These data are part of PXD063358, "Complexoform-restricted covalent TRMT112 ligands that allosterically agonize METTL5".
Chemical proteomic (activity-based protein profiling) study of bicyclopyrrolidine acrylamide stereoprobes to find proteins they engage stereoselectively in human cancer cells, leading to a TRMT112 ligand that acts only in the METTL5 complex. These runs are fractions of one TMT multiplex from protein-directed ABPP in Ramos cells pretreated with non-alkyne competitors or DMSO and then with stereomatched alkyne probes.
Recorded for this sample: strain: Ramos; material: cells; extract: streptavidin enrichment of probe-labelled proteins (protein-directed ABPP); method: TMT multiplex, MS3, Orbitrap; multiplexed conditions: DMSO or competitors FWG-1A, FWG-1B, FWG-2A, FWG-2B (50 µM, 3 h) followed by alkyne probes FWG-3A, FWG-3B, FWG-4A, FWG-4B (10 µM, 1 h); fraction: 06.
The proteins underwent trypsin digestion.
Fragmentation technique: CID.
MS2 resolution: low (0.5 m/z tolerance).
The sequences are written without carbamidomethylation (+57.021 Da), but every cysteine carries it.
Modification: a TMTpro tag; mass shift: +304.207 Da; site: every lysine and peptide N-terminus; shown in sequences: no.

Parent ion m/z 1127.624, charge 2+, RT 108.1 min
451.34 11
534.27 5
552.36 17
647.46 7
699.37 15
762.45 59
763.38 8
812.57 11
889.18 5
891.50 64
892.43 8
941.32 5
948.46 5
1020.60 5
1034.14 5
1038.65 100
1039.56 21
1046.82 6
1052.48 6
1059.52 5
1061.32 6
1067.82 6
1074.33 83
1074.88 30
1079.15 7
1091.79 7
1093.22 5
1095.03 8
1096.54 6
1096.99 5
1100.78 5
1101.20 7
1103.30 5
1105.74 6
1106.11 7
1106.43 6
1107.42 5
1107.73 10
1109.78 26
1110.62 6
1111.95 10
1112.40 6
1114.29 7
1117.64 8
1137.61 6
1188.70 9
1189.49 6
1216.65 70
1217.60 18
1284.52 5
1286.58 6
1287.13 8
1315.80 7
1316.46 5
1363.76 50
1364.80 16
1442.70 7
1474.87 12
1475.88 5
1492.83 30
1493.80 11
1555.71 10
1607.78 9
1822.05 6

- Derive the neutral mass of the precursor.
  From (m/z − 1.00728) × 2 we get 2253.233 Da.

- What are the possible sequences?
  QTLDEPEVPEIFTK
Conf.: 0.99

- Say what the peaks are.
  y1 451.34; y2 552.36; y3 699.37; y4 812.57; y6 1038.65; y7 1137.61; y9 1363.76; y10 1492.83; y11 1607.78; y13 1822.05; b3 647.46; b4 762.45; b5 891.50; b7 1117.64; b8 1216.65; b10 1442.70; b11 1555.71; y6-18 1020.60; y10-18 1474.87; a8 1188.70; b4 13C 763.38; b5 13C 892.43; y6 13C 1039.56; b8 13C 1217.60; y9 13C 1364.80; y10 13C 1493.80